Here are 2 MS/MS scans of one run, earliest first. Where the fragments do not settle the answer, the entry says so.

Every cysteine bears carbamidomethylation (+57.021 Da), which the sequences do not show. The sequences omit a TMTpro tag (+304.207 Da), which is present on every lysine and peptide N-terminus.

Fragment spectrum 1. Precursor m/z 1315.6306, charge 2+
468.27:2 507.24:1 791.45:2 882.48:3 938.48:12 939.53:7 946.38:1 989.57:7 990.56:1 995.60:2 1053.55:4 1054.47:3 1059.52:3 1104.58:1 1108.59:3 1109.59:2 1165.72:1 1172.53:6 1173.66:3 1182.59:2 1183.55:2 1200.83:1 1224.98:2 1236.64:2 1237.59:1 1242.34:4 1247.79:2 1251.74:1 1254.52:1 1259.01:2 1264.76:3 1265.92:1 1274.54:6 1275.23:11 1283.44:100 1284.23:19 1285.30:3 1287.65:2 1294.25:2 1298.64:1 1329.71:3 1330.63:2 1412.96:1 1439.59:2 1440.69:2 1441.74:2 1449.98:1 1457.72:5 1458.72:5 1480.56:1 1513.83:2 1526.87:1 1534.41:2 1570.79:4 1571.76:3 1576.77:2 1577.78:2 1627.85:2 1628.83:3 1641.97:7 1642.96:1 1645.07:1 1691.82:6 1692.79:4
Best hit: YGM[Oxidation]NCLIQFEDFANVNAFR with an M+1 precursor
P(correct): 99%
Explained peaks:
791.45	y7
938.48	y8
939.53	y8 M+1
1053.55	y9
1054.47	y9 M+1
1059.52	b6
1172.53	b7
1173.66	b7 M+1
1182.59	y10
1283.44	b8-NH3
1329.71	y11
1330.63	y11 M+1
1457.72	y12
1458.72	y12 M+1
1570.79	y13
1571.76	y13 M+1
1576.77	b10
1577.78	b10 M+1
1691.82	b11
1692.79	b11 M+1

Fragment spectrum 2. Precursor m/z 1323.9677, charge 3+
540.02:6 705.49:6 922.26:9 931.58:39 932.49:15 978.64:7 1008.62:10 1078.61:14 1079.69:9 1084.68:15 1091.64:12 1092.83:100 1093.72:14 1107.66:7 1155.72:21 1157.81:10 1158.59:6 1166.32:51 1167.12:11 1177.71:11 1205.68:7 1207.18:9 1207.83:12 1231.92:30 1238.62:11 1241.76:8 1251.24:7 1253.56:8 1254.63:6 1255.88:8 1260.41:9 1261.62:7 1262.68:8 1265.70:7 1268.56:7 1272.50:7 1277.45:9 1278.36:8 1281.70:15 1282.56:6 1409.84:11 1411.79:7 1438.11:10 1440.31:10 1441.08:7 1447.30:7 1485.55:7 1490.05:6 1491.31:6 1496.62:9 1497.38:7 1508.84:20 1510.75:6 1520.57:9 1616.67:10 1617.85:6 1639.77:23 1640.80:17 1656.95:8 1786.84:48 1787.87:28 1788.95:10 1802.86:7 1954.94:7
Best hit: DEDAENLGNFVMFPAN[Deamidated]GNIDLM[Oxidation]YFPYYGK
P(correct): 75%
Not ruled out: DEDAENLGNFVMFPANGN[Deamidated]IDLM[Oxidation]YFPYYGK (15%)
Explained peaks (best match):
540.02	y6++
705.49	b10++
931.58	y5
932.49	y5 M+1
1008.62	y14++
1078.61	y6
1079.69	y6 M+1
1091.64	b7
1092.83	y16++
1166.32	y17++
1177.71	b19++
1231.92	y18++
1241.76	y7
1262.68	b9
1409.84	b10
1411.79	y21++
1440.31	y22++
1496.62	y23++
1508.84	b11
1520.57	b24++
1639.77	b12
1640.80	b12 M+1
1786.84	b13
1787.87	b13 M+1
1954.94	b15

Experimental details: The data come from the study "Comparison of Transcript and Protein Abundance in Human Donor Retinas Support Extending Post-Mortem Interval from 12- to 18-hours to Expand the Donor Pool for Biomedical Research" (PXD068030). The sample was prepared from Homo sapiens. The sample: material: retina (macular punch inferior to fovea); mixed in multiplex: post-mortem interval 12 h and 18 h, 7 donors; fraction: high pH fraction 29% acetonitrile. The proteins had been digested by trypsin. Instrument used: Orbitrap Eclipse. Fragmentation used: CID. MS2 resolution: low (0.5 m/z tolerance).